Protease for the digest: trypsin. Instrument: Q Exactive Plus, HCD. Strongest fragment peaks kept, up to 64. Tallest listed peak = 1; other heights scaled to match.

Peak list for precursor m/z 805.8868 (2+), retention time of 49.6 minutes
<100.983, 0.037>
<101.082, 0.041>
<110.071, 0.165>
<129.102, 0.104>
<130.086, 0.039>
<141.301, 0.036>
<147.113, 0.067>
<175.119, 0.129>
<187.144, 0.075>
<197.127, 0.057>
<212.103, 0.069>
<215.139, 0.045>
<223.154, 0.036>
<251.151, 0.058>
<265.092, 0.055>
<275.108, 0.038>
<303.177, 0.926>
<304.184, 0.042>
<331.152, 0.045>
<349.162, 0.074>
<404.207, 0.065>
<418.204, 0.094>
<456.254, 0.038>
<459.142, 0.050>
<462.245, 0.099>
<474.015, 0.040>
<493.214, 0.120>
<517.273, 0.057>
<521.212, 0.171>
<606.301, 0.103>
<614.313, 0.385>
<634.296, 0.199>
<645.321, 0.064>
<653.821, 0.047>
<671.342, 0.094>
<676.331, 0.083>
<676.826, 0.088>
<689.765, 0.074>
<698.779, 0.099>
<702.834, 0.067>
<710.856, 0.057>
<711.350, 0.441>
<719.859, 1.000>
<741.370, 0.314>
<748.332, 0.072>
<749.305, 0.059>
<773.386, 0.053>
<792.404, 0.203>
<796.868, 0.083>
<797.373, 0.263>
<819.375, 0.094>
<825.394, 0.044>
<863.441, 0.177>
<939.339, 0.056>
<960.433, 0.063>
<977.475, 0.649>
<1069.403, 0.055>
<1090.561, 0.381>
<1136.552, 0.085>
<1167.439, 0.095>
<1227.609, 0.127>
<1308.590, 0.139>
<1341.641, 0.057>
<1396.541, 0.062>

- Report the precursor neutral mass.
  With 1.00728 as the proton mass, (m/z − 1.00728) × 2 = 1609.759 Da.

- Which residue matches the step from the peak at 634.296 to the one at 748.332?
  Between the peaks lies a gap of 114.036, matching asparagine (N), for which the residue mass is 114.043.

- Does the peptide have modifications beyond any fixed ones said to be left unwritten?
  No reportable modification.

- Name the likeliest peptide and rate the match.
  GDPNHLNAFQVDQR, probability 0.99

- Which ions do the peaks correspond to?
  175.119 [y1]; 303.177 [y2]; 418.204 [y3]; 517.273 [y4]; 645.321 [y5]; 792.404 [y6]; 863.441 [y7]; 977.475 [y8]; 1090.561 [y9]; 1227.609 [y10]; 614.313 [y10 2+]; 1341.641 [y11]; 671.342 [y11 2+]; 719.859 [y12 2+]; 521.212 [b5]; 634.296 [b6]; 748.332 [b7]; 819.375 [b8]; 1308.590 [b12]; 710.856 [y12-H2O 2+]; 711.350 [y12-NH3 2+]; 493.214 [a5]; 606.301 [a6]; 796.868 [parent-H2O 2+]; 797.373 [parent-NH3 2+]; 212.103 [int. PN]; 223.154 [int. HL-CO]; 251.151 [int. HL]; 349.162 [int. PNH]; 462.245 [int. PNHL]; 110.071 [imm(H)]

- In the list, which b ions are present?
  b5, b6, b7, b8 and b12.

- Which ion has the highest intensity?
  Identity of m/z 719.859: y12 2+ - the last 12 residues (PNHLNAFQVDQR), charge 2+.

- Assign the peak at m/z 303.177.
  The peak at m/z 303.177 is assigned to y2, which represents the last 2 residues (QR), charge 1+.